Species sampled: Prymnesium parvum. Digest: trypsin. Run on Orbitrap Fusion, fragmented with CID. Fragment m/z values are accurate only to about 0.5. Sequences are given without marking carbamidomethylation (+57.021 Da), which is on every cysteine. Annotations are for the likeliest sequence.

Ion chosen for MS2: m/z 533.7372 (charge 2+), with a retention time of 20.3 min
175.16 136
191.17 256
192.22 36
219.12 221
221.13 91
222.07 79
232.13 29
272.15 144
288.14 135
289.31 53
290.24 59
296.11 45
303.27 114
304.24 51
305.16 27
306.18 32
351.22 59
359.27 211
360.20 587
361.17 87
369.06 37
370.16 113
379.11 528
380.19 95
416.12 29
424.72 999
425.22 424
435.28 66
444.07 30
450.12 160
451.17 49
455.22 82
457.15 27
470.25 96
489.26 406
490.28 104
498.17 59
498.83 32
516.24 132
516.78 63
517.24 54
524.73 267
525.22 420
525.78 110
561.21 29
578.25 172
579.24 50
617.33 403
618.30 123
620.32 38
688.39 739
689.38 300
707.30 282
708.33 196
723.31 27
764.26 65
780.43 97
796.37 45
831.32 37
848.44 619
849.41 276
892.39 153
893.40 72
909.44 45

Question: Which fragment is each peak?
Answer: 424.72 = y7(2+), 688.39 = y6, 848.44 = y7, 360.20 = y3, 379.11 = b3, 525.22 = prec-H2O(2+), 489.26 = y4, 617.33 = y5, 689.38 = y6 M+1, 707.30 = b6, 849.41 = y7 M+1, 191.17 = a2, 219.12 = b2, 578.25 = b5, 450.12 = b4, 892.39 = b8, 175.16 = y1, 618.30 = y5 M+1, 303.27 = y2, 490.28 = y4 M+1, 380.19 = b3 M+1, 893.40 = b8 M+1, 764.26 = b7, 351.22 = a3, 579.24 = b5 M+1, 451.17 = b4 M+1, 831.32 = y7-NH3, 561.21 = b5-NH3

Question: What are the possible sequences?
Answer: AFCAQEGQR, 99%

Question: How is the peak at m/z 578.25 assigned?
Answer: The ion b5 gives the peak at m/z 578.25; it corresponds to the first 5 residues (AFCAQ), charge 1+.

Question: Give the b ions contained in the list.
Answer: b2, b3, b4, b5, b6, b7 and b8.